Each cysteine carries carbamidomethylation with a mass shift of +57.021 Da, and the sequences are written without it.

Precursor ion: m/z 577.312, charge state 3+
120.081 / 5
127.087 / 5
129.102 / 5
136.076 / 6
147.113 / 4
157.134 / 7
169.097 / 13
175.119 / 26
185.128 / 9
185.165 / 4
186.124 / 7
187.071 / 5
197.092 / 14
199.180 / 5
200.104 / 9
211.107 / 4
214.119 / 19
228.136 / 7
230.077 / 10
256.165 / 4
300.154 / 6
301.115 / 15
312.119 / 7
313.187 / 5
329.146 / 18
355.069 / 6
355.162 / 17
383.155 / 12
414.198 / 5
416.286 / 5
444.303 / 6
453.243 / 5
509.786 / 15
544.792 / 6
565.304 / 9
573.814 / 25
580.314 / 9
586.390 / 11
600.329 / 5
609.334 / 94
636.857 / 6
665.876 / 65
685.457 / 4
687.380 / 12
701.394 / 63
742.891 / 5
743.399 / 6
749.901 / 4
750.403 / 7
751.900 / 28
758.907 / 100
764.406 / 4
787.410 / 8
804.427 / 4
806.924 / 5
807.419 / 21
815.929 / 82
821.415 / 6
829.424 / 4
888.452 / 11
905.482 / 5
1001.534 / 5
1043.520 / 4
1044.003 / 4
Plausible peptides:
* VNDALAQLTSSGELRR [secure, 99%]
Modifications: none; Monoisotopic mass: 1728.9119 Da; Matched intensity: 78%; Backbone bonds with an ion: 11 of 15; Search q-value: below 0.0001; Taxon: Frankia alni; Neutral mass: 1728.914 Da; Order not shown by the fragments: S10-E13, L14-R15
Fragment annotation:
  157.134 int(AL-28)
  175.119 y(1)
  185.128 int(AL)
  186.124 a(2)
  187.071 int(DA)
  197.092 b(2)-17
  200.104 int(AQ)
  214.119 b(2)
  230.077 int(ND)
  256.165 int(ALA)
  300.154 int(DAL)
  301.115 int(NDA)
  312.119 b(3)-17
  313.187 int(LAQ)
  329.146 b(3)
  383.155 b(4)-17
  414.198 int(NDAL)
  444.303 y(3)
  453.243 y(8)(2+)
  509.786 y(9)(2+)
  565.304 y(10)-17(2+)
  573.814 y(10)(2+)
  600.329 y(11)-18(2+)
  609.334 y(11)(2+)
  665.876 y(12)(2+)
  701.394 y(13)(2+)
  749.901 y(14)-18(2+)
  750.403 y(14)-18(2+) 13C
  758.907 y(14)(2+)
  787.410 y(7)-17
  804.427 y(7)
  806.924 y(15)-18(2+)
  807.419 y(15)-17(2+)
  815.929 y(15)(2+)
  888.452 y(8)-17
  905.482 y(8)
  1001.534 y(9)-17

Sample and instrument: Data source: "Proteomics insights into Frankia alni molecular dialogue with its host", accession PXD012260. Sample from Frankia alni ACN14a. Conditions of this sample: strain: ACN14a. Protease used: trypsin. Spectrometer: Q Exactive.